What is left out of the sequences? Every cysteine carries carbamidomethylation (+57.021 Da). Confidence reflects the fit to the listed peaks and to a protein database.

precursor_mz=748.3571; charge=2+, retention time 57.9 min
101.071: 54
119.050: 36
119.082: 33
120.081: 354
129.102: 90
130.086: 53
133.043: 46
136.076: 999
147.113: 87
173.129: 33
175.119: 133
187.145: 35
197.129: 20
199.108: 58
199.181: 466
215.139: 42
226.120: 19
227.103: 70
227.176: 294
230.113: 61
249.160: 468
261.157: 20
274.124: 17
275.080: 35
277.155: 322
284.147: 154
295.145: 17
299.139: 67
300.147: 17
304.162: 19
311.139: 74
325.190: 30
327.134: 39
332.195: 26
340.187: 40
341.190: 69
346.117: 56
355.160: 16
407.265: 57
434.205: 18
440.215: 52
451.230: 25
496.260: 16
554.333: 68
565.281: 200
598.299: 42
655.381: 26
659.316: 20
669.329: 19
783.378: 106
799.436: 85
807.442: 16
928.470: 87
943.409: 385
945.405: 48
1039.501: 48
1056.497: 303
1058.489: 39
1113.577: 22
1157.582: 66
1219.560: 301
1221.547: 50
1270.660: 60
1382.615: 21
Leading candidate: IYYICNAFFER - 99%
Modifications: only the fixed ones
Error: +2.1 ppm
Intensity explained: 58%
Backbone bonds with an ion: 10 of 10
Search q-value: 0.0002
Observed mass: 1494.700 Da
Order not shown by the fragments: none
Assignments:
- 175.119: y1
- 304.162: y2
- 451.230: y3
- 598.299: y4
- 669.329: y5
- 783.378: y6
- 943.409: y7
- 1056.497: y8
- 1219.560: y9
- 1382.615: y10
- 277.155: b2
- 440.215: b3
- 434.205: y3-NH3
- 249.160: a2
- 274.124: IC internal
- 275.080: CN internal
- 295.145: FF internal
- 299.139: YY-CO internal
- 327.134: YY internal
- 346.117: CNA internal
- 120.081: Imm-F
- 133.043: Imm-C(cam)
- 136.076: Imm-Y
Looks chimeric with: LILTQEGSTFFIK [z=2] - y1 147.113, b2 227.176, y3 407.265, y4 554.333, y5 655.381, y7 799.436, y10 1157.582

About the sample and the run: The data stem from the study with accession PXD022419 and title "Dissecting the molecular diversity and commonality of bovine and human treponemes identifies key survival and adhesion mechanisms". Sample details: organism: Treponema pedis; material: cell pellet. The enzyme used for digestion was trypsin. Instrument used: Q Exactive.